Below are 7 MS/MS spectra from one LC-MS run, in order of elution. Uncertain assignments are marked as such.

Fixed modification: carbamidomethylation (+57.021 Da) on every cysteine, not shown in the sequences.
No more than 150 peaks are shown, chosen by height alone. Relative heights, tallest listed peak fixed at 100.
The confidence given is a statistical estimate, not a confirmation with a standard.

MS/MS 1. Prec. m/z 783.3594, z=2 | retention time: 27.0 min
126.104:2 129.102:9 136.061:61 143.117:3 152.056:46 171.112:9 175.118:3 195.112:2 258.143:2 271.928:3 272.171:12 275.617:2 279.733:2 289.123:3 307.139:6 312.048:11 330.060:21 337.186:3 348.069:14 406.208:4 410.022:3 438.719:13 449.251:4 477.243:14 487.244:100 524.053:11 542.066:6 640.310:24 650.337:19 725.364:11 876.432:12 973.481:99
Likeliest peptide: VASS[Phospho]PAPPEGPSHPR
Certainty: 90%
Competing matches: VAS[Phospho]SPAPPEGPSHPR (prob. 5%)
The peaks do not settle the modification site.
Chemical formula: C64H101N20O24P | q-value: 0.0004
Fragment ions, taking the likeliest candidate: 143.117: a2 | 171.112: b2 | 175.118: y1 | 195.112: int PP | 258.143: b3 | 272.171: y2 | 438.719: y8^2 | 487.244: y9^2 | 650.337: y6 | 876.432: y8 | 973.481: y9

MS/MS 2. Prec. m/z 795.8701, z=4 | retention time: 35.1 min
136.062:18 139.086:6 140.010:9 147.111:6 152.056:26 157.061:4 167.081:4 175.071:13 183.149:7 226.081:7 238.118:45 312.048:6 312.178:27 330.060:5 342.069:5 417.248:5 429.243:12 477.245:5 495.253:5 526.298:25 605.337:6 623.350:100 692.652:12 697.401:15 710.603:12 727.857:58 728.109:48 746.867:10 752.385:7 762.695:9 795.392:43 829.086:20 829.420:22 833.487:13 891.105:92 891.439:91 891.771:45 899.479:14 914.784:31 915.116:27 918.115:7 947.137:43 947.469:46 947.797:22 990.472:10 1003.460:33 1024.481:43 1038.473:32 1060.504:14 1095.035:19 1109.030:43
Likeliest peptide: SSS[Phospho]PAGETEGDREPQARPGEGTAPLPPPGQK
Certainty: 80%
Fragment ions: 147.111: y1 | 157.061: b2-H2O | 175.071: b2 | 312.178: y6^2 | 342.069: b3 | 417.248: y8^2 | 429.243: y4 | 477.245: int PPPGQ | 526.298: y5 | 623.350: y6 | 710.603: y28^4 | 752.385: y22^3 | 829.086: y24^3 | 829.420: y24^3 isotope | 833.487: y8 | 891.105: y26^3 | 891.439: y26^3 isotope | 891.771: y26^3 2nd isotope | 899.479: y18^2 | 914.784: y27^3 | 915.116: y27^3 isotope | 947.137: y28^3 | 947.469: y28^3 isotope | 947.797: y28^3 2nd isotope

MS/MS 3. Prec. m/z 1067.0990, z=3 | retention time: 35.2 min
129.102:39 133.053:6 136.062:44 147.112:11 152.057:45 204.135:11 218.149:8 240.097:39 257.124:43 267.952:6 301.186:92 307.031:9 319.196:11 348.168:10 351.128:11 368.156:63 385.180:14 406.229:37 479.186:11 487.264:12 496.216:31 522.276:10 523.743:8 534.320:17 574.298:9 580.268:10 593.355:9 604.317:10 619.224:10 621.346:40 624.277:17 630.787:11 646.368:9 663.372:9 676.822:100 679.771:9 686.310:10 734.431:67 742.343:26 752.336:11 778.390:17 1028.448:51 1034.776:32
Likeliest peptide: KQQHVISTEEGDMMET[Phospho]NS[Phospho]TDDEKSTAK
Certainty: 40%
Competing matches: KQQHVISTEEGDMMETNS[Phospho]T[Phospho]DDEKSTAK (prob. 35%); KQQHVISTEEGDMMET[Phospho]NST[Phospho]DDEKSTAK (prob. 25%)
The peaks do not settle the modification site.
Fragment ions, taking the likeliest candidate: 129.102: y1-H2O | 147.112: y1 | 218.149: y2 | 257.124: int QQ | 301.186: y3-H2O | 319.196: y3 | 406.229: y4 | 522.276: b4 | 534.320: y5 | 604.317: b5-NH3 | 621.346: b5 | 663.372: y6 | 676.822: b12^2 | 679.771: y12-H3PO4^2 | 734.431: b6 | 742.343: b13^2 | 778.390: y7

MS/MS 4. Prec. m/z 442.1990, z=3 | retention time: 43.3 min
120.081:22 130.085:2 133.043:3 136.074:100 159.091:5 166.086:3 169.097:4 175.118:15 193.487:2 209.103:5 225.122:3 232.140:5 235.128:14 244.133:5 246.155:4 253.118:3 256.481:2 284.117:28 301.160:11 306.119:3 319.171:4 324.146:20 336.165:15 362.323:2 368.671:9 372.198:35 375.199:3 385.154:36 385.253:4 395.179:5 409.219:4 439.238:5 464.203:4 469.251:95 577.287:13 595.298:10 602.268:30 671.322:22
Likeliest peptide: WHASLYPAS[Phospho]GR
Certainty: 99%
Chemical formula: C57H82N17O18P
Fragment ions: 136.074: Y immonium | 159.091: W immonium | 169.097: int PA | 175.118: y1 | 209.103: int HA | 232.140: y2 | 235.128: y5-H3PO4^2 | 284.117: y5^2 | 301.160: y3-H3PO4 | 324.146: b2 | 372.198: y4-H3PO4 | 395.179: b3 | 409.219: int HASL | 464.203: b4-H2O | 469.251: y5-H3PO4 | 577.287: b5-H2O | 595.298: b5

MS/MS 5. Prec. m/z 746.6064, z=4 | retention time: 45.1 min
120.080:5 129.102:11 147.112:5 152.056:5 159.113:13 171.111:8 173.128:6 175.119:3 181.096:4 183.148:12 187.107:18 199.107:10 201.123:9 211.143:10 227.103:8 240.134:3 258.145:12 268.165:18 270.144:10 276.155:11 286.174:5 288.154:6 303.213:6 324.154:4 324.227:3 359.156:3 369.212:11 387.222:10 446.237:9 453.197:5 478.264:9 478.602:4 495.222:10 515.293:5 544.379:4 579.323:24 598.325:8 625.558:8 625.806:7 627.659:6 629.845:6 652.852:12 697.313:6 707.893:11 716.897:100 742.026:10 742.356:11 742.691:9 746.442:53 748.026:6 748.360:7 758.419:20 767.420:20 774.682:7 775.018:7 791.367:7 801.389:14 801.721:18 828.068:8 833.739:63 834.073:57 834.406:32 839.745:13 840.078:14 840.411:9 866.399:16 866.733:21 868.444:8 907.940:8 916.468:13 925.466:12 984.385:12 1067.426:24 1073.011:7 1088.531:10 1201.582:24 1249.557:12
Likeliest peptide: VSVTPPEES[Phospho]QNSDTPPRPDRLPLDEK
Certainty: 75%
Competing matches: VSVTPPEESQNS[Phospho]DTPPRPDRLPLDEK (prob. 10%); VSVTPPEESQNSDT[Phospho]PPRPDRLPLDEK (prob. 5%)
The peaks do not settle the modification site.
Fragment ions, taking the likeliest candidate: 129.102: y1-H2O | 147.112: y1 | 159.113: a2 | 171.111: int TP-CO | 173.128: int VT-CO | 181.096: int TP-H2O | 183.148: int LP-CO | 187.107: b2 | 199.107: int TP | 201.123: int VT | 211.143: int LP | 227.103: int PE | 258.145: y2-H2O | 268.165: b3-H2O | 270.144: int SVT-H2O | 276.155: y2 | 286.174: b3 | 288.154: int SVT | 324.154: int PPE | 324.227: int LPL | 369.212: b4-H2O | 387.222: b4 | 453.197: int PPEE | 478.264: y12^3 | 478.602: y12^3 isotope | 579.323: int PDRLP | 707.893: y12-H2O^2 | 716.897: y12^2 | 758.419: y13-H2O^2 | 767.420: y13^2 | 866.399: y22^3 | 866.733: y22^3 isotope | 868.444: y15^2 | 916.468: y16-H2O^2 | 925.466: y16^2 | 1088.531: y19-H3PO4^2 | 1201.582: y21-H3PO4^2

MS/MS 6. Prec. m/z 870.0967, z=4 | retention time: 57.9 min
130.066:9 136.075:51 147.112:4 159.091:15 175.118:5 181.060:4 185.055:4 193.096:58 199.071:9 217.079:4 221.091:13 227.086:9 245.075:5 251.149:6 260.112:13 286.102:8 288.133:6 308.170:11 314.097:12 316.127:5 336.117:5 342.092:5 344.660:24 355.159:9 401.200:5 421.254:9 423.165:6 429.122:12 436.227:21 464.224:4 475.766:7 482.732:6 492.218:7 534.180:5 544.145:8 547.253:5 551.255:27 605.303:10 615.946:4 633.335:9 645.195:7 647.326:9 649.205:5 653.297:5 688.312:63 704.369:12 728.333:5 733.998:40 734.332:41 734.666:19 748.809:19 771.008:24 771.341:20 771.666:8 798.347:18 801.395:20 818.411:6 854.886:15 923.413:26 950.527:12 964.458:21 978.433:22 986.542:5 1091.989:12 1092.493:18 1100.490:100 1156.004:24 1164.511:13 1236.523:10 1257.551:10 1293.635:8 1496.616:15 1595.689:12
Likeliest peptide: GYDS[Phospho]EDDTWEPEQHLVNCEEYIHDFNR
Certainty: 75%
Competing matches: GYDSEDDT[Phospho]WEPEQHLVNCEEYIHDFNR (prob. 25%)
The peaks do not settle the modification site.
Fragment ions, taking the likeliest candidate: 136.075: Y immonium | 159.091: W immonium | 175.118: y1 | 193.096: a2 | 199.071: int DT-H2O | 217.079: int DT | 221.091: b2 | 245.075: int ED | 251.149: int HL | 288.133: int TW | 316.127: int WE | 336.117: b3 | 344.660: y5^2 | 355.159: int PEQ | 401.200: y6^2 | 436.227: y3 | 482.732: y7^2 | 492.218: int PEQH | 534.180: b5-H3PO4 | 547.253: y8^2 | 551.255: y4 | 605.303: int PEQHL | 615.946: y14^3 | 649.205: b6-H3PO4 | 688.312: y5 | 704.369: int PEQHLV | 733.998: y17^3 | 734.332: y17^3 isotope | 734.666: y17^3 2nd isotope | 748.809: y11^2 | 798.347: y12^2 | 801.395: y6 | 854.886: y13^2 | 923.413: y14^2 | 964.458: y7 | 978.433: y15-H2O^2 | 1100.490: y17^2 | 1156.004: y18-H2O^2 | 1496.616: y11 | 1595.689: y12

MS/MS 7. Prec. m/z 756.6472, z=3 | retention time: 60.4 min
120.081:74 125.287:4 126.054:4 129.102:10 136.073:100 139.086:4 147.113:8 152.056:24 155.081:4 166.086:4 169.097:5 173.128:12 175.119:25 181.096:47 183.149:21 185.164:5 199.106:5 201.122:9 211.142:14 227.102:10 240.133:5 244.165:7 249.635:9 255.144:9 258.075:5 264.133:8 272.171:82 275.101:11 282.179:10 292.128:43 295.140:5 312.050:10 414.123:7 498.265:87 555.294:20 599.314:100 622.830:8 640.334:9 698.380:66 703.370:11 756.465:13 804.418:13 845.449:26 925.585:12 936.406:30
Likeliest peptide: YQPLAS[Phospho]TAS[Phospho]DNDFVTPEPR
Certainty: 45%
Competing matches: YQPLAST[Phospho]AS[Phospho]DNDFVTPEPR (prob. 30%); YQPLAS[Phospho]T[Phospho]ASDNDFVTPEPR (prob. 15%)
The peaks do not settle the modification site.
Fragment ions, taking the likeliest candidate: 120.081: F immonium | 136.073: Y immonium | 173.128: int VT-CO | 175.119: y1 | 181.096: int TP-H2O | 183.149: int PL-CO | 199.106: int TP | 201.122: int VT | 211.142: int PL | 227.102: int PE | 249.635: y4^2 | 255.144: y2-NH3 | 264.133: a2 | 272.171: y2 | 275.101: b2-NH3 | 282.179: int PLA | 292.128: b2 | 498.265: y4 | 555.294: b5-H2O | 599.314: y5 | 698.380: y6 | 845.449: y7

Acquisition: The sample is from Homo sapiens. Sample details: material: cancer cell line. Peptides were produced with trypsin as the protease. Measurements were performed with Q Exactive Plus as the instrument.